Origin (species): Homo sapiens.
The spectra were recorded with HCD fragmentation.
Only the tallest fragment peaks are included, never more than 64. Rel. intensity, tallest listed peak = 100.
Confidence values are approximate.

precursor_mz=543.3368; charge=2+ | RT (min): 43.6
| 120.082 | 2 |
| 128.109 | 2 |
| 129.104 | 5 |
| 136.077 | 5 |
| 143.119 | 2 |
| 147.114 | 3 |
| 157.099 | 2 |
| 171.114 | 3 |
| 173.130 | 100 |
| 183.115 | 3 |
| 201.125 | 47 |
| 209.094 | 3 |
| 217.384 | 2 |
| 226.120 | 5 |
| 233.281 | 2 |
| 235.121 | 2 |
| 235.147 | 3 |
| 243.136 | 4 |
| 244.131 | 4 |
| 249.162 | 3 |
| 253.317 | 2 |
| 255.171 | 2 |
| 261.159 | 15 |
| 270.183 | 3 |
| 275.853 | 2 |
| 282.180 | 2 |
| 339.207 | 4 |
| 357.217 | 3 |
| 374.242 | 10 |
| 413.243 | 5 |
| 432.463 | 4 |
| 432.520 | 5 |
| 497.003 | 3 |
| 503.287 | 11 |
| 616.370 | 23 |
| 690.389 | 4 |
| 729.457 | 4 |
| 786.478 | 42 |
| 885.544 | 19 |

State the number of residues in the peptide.
10 amino acid residues.

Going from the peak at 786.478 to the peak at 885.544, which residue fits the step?
Delta = 99.066; match: valine (V) (residue mass 99.068).

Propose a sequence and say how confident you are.
SLVGILEINK
Match confidence: confident, 99%
Also possible: none found

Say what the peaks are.
173.13 = a2+ | 201.13 = b2+ | 786.48 = y7+ | 616.37 = y5+ | 885.54 = y8+ | 261.16 = y2+ | 503.29 = y4+ | 374.24 = y3+ | 129.10 = y1-H2O+ | 413.24 = int GILE | 243.14 = int LE | 339.21 = b4-H2O+ | 729.46 = y6+ | 244.13 = y2-NH3+ | 171.11 = int GI | 357.22 = b4+ | 183.12 = b2-H2O+ | 270.18 = int LVG | 147.11 = y1+ | 282.18 = b3-H2O+ | 157.10 = int VG | 143.12 = int GI-CO

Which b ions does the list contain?
b2 and b4.